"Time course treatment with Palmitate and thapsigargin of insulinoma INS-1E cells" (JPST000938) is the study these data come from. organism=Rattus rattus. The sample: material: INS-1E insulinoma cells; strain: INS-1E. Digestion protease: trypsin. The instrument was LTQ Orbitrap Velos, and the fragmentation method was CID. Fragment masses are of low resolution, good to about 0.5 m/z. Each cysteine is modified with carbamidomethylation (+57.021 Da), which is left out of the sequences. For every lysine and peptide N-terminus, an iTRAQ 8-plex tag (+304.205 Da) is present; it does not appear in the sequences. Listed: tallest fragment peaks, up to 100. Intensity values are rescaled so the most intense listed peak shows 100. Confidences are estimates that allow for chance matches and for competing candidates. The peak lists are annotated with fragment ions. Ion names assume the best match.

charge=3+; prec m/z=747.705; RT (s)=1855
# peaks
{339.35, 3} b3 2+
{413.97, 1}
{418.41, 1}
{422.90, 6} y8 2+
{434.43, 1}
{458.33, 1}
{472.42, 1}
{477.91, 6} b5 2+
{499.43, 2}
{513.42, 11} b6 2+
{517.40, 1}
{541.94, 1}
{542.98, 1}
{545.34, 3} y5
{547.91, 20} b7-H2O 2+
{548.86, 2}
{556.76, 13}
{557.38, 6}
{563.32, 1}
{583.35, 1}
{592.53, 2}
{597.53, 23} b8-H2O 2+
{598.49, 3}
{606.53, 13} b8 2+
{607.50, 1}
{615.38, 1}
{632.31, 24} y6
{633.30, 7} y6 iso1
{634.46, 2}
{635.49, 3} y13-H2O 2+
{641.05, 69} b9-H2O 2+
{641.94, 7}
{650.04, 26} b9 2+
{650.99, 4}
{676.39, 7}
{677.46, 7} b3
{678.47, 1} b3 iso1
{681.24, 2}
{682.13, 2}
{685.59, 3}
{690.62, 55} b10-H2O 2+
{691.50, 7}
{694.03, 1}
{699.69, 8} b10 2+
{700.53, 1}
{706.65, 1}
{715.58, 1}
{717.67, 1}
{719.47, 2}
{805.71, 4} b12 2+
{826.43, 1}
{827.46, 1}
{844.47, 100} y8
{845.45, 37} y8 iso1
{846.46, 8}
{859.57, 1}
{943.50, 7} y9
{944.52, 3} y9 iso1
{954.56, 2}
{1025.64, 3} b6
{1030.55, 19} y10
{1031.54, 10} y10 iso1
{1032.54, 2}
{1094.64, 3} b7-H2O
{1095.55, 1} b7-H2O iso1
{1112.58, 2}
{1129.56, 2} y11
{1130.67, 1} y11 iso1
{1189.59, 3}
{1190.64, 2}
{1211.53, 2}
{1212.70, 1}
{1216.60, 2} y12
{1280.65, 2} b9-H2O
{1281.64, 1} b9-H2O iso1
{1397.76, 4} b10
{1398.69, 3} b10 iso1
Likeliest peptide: RTDYNASVSVPDSSGPER
Assignment confidence: 99%
PTMs: only the fixed ones
Molecular formula: C86[13C]7H149N28[15N]O35
Monoisotopic mass: 2240.0976 Da
Bonds covered: 9 of 17
Precursor neutral mass: 2240.093 Da
Order not shown by the fragments: R1-D3, Y4-N5, P11-D12, S14-R18